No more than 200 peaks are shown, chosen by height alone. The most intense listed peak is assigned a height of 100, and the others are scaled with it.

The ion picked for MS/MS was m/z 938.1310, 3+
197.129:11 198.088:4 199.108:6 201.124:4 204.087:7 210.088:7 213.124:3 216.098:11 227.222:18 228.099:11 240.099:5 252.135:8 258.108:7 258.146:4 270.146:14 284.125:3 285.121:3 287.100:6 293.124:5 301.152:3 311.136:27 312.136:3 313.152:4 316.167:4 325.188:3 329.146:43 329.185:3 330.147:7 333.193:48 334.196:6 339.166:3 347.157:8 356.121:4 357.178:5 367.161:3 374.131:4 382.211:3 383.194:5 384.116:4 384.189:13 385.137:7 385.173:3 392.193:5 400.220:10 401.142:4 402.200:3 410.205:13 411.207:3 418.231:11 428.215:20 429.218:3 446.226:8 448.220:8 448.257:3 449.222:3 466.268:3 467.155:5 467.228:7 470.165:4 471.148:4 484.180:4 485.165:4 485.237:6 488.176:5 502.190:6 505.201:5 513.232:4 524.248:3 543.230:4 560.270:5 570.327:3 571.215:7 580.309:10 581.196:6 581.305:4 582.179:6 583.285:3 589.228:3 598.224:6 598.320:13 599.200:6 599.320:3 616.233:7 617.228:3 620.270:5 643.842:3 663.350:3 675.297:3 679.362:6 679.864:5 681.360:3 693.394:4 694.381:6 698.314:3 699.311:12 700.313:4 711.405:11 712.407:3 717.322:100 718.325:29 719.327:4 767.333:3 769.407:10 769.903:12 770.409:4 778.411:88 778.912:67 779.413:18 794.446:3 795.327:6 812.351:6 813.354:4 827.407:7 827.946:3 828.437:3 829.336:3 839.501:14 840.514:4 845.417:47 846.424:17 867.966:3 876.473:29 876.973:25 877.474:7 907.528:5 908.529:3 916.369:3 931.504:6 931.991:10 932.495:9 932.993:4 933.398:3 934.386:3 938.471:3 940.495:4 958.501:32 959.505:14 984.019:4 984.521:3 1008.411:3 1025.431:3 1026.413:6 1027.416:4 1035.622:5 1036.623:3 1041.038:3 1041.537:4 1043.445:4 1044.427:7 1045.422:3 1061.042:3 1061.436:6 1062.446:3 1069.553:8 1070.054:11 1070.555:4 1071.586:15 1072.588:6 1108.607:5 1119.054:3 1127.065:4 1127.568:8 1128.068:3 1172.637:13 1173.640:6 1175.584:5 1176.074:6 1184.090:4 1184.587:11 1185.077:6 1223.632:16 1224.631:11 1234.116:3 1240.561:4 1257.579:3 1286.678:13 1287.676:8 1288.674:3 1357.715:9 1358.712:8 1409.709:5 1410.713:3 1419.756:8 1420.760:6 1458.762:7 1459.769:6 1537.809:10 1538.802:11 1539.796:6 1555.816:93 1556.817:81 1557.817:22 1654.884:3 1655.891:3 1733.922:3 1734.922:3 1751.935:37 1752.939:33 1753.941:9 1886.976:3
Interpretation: ASSTVNN[+0.9840]GNSQPVPTANTIIKPGDDWK, probability 0.95
PTMs: deamidation on N7; Precursor mass error: +1.3 ppm; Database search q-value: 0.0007; From protein: Probable ATP-dependent RNA helicase DDX6 (ddx6, A0AC58HUN9); Species: Danio rerio; Observed mass: 2811.371 Da; Order not fixed by the main ion series: A1-T4, G23-D24, W26-K27
Assignments: y6 = 717.322, y14 = 1555.816, y14++ = 778.411, y14 M+1 = 1556.817, y14++ M+1 = 778.912, y2 = 333.193, y7 = 845.417, b4-H2O = 329.146, y16 = 1751.935, y16 M+1 = 1752.939, y8 = 958.501, y6 M+1 = 718.325, y16++ = 876.473, y16++ M+1 = 876.973, y14 M+2 = 1557.817, b5-H2O = 428.215, y14++ M+2 = 779.413, y7 M+1 = 846.424, y9 = 1071.586, int(PTA) = 270.146, y8 M+1 = 959.505, y11 = 1286.678, y10 = 1172.637, int(PTAN) = 384.189, int(PTANTI) = 598.320, y6-H2O = 699.311, y14-NH3++ = 769.903, int(PV) = 197.129, b3-H2O = 228.099, a5 = 418.231, y14-NH3 = 1538.802, y20++ M+1 = 1070.054, y3-NH3++ = 216.098, y22++ M+1 = 1184.587, y14-H2O = 1537.809, int(ANTI) = 400.220, y14-H2O++ = 769.407, int(PVPTAN) = 580.309, y17-NH3++ = 931.991, y17-NH3++ M+1 = 932.495, y12 = 1357.715, y16 M+2 = 1753.941, y11 M+1 = 1287.676, b4 = 347.157, y3 = 448.220, int(PTA-H2O) = 252.135, y21++ M+1 = 1127.568, y12 M+1 = 1358.712, b5 = 446.226, y20++ = 1069.553, y16++ M+2 = 877.474, b11-NH3 = 1044.427, int(PGDD) = 385.137, b4-H2O M+1 = 330.147, y13 = 1458.762, int(PGDDW) = 571.215, y7-H2O = 827.407, y14-NH3 M+1 = 1539.796, int(PTANT) = 485.237, y2 M+1 = 334.196, y10 M+1 = 1173.640, y12++ = 679.362, int(PT) = 199.108, int(NN[+0.9840]G) = 287.100, y17-H2O++ = 931.504, y9 M+1 = 1072.588, y13 M+1 = 1459.769, y5 = 620.270, y12++ M+1 = 679.864, b6 = 560.270, y22++ = 1184.090, y14-NH3++ M+1 = 770.409, y20++ M+2 = 1070.555, int(N[+0.9840]GNS) = 374.131, b11-H2O = 1043.445, y18++ = 984.019, y21++ = 1127.065, y17++ = 940.495, y19++ M+1 = 1041.537, int(TV) = 201.124, int(NN[+0.9840]GN) = 401.142, y6 M+2 = 719.327, int(SQP) = 313.152, y17-NH3++ M+2 = 932.993, y6-H2O M+1 = 700.313, y2-NH3 = 316.167, y16-NH3++ = 867.966, y11 M+2 = 1288.674, b10 = 933.398, b5-H2O M+1 = 429.218, int(STVN) = 402.200, y15++ = 827.946, y15 = 1654.884, int(QPV) = 325.188, int(NTI) = 329.185, y16-H2O M+1 = 1734.922, y20-NH3++ = 1061.042, y19++ = 1041.038, y21++ M+2 = 1128.068, b7 = 675.297, y3 M+1 = 449.222, y15 M+1 = 1655.891, b10-NH3 = 916.369, y16-H2O = 1733.922, b11-NH3 M+1 = 1045.422, y18++ M+1 = 984.521, int(PTANTI) M+1 = 599.320, b9-NH3 = 829.336, b13 = 1257.579, int(PVPTA) = 466.268, y11++ = 643.842

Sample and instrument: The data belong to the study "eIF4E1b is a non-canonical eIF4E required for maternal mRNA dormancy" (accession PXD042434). Source species: Danio rerio. Proteolysis: trypsin. The fragments were produced by HCD.